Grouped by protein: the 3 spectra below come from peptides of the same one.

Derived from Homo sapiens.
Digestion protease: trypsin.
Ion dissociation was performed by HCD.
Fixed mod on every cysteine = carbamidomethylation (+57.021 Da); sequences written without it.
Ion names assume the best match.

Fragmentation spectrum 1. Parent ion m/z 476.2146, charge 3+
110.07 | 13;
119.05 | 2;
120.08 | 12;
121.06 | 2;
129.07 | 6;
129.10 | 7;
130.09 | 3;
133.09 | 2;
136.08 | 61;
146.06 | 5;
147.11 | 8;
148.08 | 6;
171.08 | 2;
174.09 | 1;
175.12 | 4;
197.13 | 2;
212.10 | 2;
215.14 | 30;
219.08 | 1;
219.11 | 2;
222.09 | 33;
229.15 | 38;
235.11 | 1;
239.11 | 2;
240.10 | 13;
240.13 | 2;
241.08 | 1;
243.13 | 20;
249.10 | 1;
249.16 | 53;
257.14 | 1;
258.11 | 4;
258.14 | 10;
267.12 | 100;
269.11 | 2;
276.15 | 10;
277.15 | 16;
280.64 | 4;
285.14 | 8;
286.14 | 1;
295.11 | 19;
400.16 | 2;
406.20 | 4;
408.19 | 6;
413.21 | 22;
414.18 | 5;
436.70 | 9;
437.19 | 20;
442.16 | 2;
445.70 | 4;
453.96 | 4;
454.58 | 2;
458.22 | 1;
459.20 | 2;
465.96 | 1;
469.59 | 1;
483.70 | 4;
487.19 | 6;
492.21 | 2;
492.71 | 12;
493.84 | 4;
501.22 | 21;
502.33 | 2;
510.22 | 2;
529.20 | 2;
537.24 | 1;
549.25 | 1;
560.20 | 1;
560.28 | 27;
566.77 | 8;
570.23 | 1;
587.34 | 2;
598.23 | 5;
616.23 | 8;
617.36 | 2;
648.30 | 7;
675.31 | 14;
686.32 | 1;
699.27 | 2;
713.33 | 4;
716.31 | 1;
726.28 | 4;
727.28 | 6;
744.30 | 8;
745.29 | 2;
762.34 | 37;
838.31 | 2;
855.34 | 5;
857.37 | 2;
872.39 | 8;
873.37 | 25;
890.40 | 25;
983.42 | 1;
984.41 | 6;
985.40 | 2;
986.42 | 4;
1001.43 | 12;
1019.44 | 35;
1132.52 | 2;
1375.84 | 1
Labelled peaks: 147.11 y1 +K; 276.15 y2 +E; 413.21 y3 +H; 560.28 y4 +F; 280.64 y4 2+; 675.31 y5 +D; 762.34 y6 +S; 890.40 y7 +Q; 445.70 y7 2+; 1019.44 y8 +E; 510.22 y8 2+; 1132.52 y9 +L; 566.77 y9 2+; 648.30 y10 2+ +Y; 295.11 b2 +MY; 408.19 b3 +L; 537.24 b4 +E; 129.10 y1-H2O; 130.09 y1-NH3; 258.14 y2-H2O; 872.39 y7-H2O; 873.37 y7-NH3; 436.70 y7-H2O 2+; 437.19 y7-NH3 2+; 1001.43 y8-H2O; 501.22 y8-H2O 2+; 267.12 a2; 215.14 internal LE-CO; 240.10 internal EQ-H2O; 243.13 internal LE; 249.16 internal YL-CO; 257.14 internal FH-CO; 258.11 internal EQ; 277.15 internal YL; 285.14 internal FH; 400.16 internal DFH; 406.20 internal YLE; 414.18 internal FHE; 458.22 internal LEQS; 487.19 internal SDFH; 529.20 internal DFHE; 110.07 imm H; 120.08 imm F; 136.08 imm Y
Top candidate: MYLEQSDFHEK
P(correct): 0.99

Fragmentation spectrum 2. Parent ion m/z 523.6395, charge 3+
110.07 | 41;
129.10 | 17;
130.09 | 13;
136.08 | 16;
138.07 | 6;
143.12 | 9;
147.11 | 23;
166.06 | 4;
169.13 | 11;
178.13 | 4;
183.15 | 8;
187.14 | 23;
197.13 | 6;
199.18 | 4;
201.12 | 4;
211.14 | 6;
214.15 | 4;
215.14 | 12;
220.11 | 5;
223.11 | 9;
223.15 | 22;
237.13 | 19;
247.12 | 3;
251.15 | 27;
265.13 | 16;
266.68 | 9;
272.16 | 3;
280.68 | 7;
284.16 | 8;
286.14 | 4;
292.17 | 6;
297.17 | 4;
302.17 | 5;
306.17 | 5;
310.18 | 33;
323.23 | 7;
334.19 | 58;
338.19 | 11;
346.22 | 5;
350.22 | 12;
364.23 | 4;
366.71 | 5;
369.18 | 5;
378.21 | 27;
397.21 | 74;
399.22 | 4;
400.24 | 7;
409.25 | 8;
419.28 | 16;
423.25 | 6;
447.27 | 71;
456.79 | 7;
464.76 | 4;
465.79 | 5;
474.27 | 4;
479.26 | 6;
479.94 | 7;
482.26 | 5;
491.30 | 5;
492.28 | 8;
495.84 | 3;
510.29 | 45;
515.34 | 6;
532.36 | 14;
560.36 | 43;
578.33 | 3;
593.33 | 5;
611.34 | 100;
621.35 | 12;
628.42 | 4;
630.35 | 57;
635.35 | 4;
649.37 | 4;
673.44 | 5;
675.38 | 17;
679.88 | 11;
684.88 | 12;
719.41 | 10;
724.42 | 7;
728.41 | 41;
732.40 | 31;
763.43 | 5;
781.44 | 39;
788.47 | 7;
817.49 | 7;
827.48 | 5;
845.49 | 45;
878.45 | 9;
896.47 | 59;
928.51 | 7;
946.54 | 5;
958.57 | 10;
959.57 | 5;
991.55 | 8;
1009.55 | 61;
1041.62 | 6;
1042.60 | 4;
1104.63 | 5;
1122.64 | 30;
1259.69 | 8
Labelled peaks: 147.11 y1 +K; 310.18 y2 +Y; 397.21 y3 +S; 510.29 y4 +L; 611.34 y5 +T; 306.17 y5 2+; 724.42 y6 +L; 781.44 y7 +G; 896.47 y8 +D; 1009.55 y9 +L; 1122.64 y10 +I; 1259.69 y11 +H; 630.35 y11 2+; 679.88 y12 2+ +V; 728.41 y13 2+ +P; 211.14 b2 +LP; 447.27 b4 +VH; 560.36 b5 +I; 280.68 b5 2+; 673.44 b6 +L; 788.47 b7 +D; 845.49 b8 +G; 423.25 b8 2+; 958.57 b9 +L; 129.10 y1-H2O; 130.09 y1-NH3; 292.17 y2-H2O; 492.28 y4-H2O; 593.33 y5-H2O; 297.17 y5-H2O 2+; 763.43 y7-H2O; 878.45 y8-H2O; 991.55 y9-H2O; 1104.63 y10-H2O; 621.35 y11-H2O 2+; 719.41 y13-H2O 2+; 827.48 b8-H2O; 1041.62 b10-H2O; 183.15 a2; 419.28 a4; 532.36 a5; 817.49 a8; 169.13 internal PV-CO; 187.14 internal LT-CO; 197.13 internal PV; 201.12 internal LS; 215.14 internal LT; 223.15 internal HI-CO; 237.13 internal VH; 251.15 internal HI; 272.16 internal GLT; 284.16 internal TLS-H2O; 286.14 internal LDG; 302.17 internal TLS; 334.19 internal PVH; 350.22 internal VHI; 364.23 internal HIL; 479.26 internal HILD; 675.38 internal PVHILD; 110.07 imm H; 136.08 imm Y
Top candidate: LPVHILDGLTLSYK
P(correct): 0.99

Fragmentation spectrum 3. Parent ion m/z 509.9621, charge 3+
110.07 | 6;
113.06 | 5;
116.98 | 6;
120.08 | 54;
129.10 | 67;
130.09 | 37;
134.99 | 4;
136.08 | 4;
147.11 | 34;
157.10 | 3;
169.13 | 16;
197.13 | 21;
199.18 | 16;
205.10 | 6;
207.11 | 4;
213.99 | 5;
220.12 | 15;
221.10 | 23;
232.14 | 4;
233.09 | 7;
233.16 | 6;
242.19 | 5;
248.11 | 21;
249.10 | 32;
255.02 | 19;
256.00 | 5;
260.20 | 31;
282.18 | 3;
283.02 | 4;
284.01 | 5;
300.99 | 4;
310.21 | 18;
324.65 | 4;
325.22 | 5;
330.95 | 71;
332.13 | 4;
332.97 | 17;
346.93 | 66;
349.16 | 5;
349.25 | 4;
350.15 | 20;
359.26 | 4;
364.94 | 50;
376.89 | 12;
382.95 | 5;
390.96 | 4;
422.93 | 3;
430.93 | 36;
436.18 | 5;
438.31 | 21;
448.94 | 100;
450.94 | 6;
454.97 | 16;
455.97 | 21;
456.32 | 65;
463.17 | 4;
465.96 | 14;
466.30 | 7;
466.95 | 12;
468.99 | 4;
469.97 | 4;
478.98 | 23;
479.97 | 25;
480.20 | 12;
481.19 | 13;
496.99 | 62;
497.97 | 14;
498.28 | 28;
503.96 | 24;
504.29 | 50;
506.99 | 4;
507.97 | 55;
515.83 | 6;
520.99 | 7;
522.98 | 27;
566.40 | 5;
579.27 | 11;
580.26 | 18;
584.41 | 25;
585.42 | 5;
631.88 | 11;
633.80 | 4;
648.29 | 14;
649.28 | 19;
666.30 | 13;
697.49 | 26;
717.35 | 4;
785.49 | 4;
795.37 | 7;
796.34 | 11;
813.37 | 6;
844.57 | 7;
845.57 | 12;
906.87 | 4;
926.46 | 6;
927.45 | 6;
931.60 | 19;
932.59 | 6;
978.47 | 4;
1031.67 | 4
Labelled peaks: 147.11 y1 +K; 260.20 y2 +L; 359.26 y3 +V; 456.32 y4 +P; 584.41 y5 +K; 697.49 y6 +L; 349.25 y6 2+; 844.57 y7 +F; 931.60 y8 +S; 466.30 y8 2+; 515.83 y9 2+ +V; 631.88 y11 2+ +TM; 129.10 y1-H2O; 130.09 y1-NH3; 242.19 y2-H2O; 438.31 y4-H2O; 248.11 b2-H2O; 249.10 b2-NH3; 349.16 b3-H2O; 350.15 b3-NH3; 480.20 b4-H2O; 481.19 b4-NH3; 579.27 b5-H2O; 580.26 b5-NH3; 666.30 b6-H2O; 813.37 b7-H2O; 926.46 b8-H2O; 503.96 p-H2O 3+; 504.29 p-NH3 3+; 310.21 internal PVL; 325.22 internal KPV; 110.07 imm H; 120.08 imm F
Top candidate: QHTMVSFLKPVLK
P(correct): 0.99

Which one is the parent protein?
Gamma-tubulin complex component 5 (TUBGCP5, Q96RT8).

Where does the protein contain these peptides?
QHTMVSFLKPVLK (545-557), MYLEQSDFHEK (653-663), LPVHILDGLTLSYK (791-804).

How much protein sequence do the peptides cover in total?
The protein has 1024 residues and they cover 38 of them (4%).